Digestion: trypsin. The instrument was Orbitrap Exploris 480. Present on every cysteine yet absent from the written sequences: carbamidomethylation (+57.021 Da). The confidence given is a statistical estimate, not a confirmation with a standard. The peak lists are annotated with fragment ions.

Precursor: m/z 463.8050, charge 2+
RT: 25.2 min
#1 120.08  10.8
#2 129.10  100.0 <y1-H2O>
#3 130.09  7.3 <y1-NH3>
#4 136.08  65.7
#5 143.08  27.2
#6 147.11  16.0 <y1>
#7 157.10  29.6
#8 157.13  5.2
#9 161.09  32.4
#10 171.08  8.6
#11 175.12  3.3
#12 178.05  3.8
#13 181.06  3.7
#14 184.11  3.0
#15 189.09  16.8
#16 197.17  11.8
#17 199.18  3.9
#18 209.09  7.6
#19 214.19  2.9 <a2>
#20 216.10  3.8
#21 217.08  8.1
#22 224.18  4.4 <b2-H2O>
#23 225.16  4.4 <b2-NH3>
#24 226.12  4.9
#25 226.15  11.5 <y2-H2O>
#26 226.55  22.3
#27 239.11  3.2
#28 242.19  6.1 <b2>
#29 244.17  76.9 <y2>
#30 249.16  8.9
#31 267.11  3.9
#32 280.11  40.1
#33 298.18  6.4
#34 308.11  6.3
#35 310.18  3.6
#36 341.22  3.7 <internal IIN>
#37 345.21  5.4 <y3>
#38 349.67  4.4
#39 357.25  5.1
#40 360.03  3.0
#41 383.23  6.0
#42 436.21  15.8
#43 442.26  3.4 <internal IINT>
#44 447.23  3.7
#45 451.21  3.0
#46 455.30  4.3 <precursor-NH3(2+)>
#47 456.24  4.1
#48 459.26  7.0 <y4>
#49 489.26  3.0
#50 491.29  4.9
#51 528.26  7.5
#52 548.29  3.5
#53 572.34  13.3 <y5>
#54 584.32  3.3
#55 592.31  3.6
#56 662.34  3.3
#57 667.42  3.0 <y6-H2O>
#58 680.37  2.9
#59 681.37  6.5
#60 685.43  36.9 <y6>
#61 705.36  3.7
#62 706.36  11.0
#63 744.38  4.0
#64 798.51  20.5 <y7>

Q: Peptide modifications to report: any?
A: Modifications to report: none.

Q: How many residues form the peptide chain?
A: The peptide has 8 residues.

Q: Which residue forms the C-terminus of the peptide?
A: Residue: lysine (K).

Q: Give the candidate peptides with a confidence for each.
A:
1) KLIINTPK (0.99)

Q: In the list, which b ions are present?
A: b2.